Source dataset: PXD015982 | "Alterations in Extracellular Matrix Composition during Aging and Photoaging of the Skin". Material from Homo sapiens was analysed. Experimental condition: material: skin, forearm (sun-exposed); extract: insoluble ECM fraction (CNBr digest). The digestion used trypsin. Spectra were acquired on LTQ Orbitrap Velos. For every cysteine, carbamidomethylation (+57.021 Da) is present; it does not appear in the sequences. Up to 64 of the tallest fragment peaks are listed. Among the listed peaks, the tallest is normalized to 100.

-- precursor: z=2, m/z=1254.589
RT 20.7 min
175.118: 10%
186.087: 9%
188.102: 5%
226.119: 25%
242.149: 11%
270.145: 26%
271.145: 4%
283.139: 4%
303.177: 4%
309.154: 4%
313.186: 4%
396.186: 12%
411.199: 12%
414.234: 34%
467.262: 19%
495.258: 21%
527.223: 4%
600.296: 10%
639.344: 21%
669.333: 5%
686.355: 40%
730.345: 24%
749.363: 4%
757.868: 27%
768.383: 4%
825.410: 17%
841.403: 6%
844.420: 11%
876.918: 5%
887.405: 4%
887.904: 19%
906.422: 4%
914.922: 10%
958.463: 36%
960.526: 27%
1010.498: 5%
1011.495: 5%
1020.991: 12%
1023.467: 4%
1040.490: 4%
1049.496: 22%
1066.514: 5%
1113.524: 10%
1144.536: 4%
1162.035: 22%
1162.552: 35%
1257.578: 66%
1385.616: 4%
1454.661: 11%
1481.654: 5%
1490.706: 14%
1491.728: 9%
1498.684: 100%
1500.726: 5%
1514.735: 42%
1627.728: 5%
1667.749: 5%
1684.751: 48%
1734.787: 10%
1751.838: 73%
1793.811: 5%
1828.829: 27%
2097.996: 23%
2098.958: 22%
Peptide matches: unknown
Neutral mass: 2507.163 Da